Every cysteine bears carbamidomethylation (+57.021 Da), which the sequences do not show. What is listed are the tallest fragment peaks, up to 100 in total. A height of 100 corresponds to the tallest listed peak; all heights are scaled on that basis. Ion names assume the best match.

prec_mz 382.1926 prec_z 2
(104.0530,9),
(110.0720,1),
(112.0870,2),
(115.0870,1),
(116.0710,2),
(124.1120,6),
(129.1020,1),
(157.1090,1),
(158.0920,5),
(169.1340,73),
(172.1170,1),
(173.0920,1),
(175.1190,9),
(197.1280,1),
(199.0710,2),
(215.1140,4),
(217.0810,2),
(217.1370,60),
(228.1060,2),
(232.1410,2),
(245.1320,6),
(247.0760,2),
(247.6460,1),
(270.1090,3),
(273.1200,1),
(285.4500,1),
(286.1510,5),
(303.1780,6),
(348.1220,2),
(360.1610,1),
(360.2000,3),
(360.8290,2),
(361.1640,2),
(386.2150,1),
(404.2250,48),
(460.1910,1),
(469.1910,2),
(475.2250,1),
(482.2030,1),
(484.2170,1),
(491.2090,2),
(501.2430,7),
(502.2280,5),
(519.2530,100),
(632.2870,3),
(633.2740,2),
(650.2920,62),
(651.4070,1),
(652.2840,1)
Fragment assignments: 175.1190 = y1 +R, 232.1410 = y2 +G, 303.1780 = y3 +A, 404.2250 = y4 +T, 519.2530 = y5 +D, 650.2920 = y6 +M, 245.1320 = b2 +IM, 360.1610 = b3 +D, 157.1090 = y1-H2O, 158.0920 = y1-NH3, 215.1140 = y2-NH3, 286.1510 = y3-NH3, 386.2150 = y4-H2O, 501.2430 = y5-H2O, 502.2280 = y5-NH3, 632.2870 = y6-H2O, 217.1370 = a2, 173.0920 = int TA, 199.0710 = int DT-H2O, 217.0810 = int DT, 247.0760 = int MD, 348.1220 = int MDT, 104.0530 = immonium M, 112.0870 = immonium R-NH3
Potential peptides:
* IMDTAGR, 99%
PTMs: none; Error: +1.6 ppm; Matched intensity: 75%; Cleavages seen: 6 of 6; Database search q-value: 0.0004; Source protein: Large ribosomal subunit protein bL31B (rpmE2, Q2SWG5); Protein positions: 63-69; Taxon: Burkholderia thailandensis

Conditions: Organisms in this study: Homo sapiens and Burkholderia thailandensis. Conditions of this sample: extract: total lysate (input); fraction: gel band 10. Peptides were produced with trypsin as the protease. Instrument = Q Exactive.